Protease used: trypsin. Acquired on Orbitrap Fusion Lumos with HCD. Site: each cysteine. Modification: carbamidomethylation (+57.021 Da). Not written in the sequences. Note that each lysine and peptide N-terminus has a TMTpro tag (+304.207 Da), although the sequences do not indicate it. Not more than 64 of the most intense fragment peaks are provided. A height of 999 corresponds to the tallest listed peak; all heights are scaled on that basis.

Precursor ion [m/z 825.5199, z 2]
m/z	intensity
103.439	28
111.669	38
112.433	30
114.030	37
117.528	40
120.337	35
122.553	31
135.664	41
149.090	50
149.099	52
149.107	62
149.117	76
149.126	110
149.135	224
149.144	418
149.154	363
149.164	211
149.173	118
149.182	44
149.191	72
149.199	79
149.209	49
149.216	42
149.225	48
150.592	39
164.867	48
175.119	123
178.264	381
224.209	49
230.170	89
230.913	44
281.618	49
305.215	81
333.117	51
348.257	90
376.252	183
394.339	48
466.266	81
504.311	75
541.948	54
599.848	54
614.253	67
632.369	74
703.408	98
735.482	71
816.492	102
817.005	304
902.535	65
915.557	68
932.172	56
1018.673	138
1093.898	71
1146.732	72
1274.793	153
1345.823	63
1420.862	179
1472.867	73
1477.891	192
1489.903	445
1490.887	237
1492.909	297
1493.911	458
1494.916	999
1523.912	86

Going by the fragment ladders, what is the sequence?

Precursor at m/z 825.5199 and 2+, hence neutral mass 1649.025 Da.

Start at 19.018 (water plus a proton) and follow the y series from the C-terminus:
y1 175.119: +156.101 = R
y3 735.482: +560.363 = tentatively K(+304.21) + Q, order unknown
y? 1018.673: +283.191 = an unread stretch
y? 1146.732: +128.059 = Q
y? 1274.793: +128.061 = Q
Final y -> MH+: 375.24 = A with the terminal +304.21

Beginning at a proton (1.007), read the b ions from the N-terminus:
b1 376.252: +375.245 = A with the terminal +304.21
b2 504.311: +128.059 = Q
b3 632.369: +128.058 = Q
b4 703.408: +71.039 = A
b5 816.492: +113.084 = L/I
b6 915.557: +99.065 = V
Interval from the last b ion to the full peptide (MH+ less H2O): 716.46 = an unread stretch

The steps fix AQQALV(560.363 Da)R, where a mass stands for residues that they leave open. I and L are not distinguished.

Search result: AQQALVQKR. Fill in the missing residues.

QK(tmtpro) accounts for the 560.363 gap (calc. 560.361).
The whole peptide comes to 1649.023 Da, against 1649.025 measured.

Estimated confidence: firm
Fragment assignments: 175.119 = y1 | 735.482 = y3 | 1018.673 = y6 | 1146.732 = y7 | 1274.793 = y8 | 376.252 = b1 | 504.311 = b2 | 632.369 = b3 | 703.408 = b4 | 816.492 = b5 | 915.557 = b6 | 348.257 = a1 | 817.005 = precursor-NH3++ | 305.215 = intact tag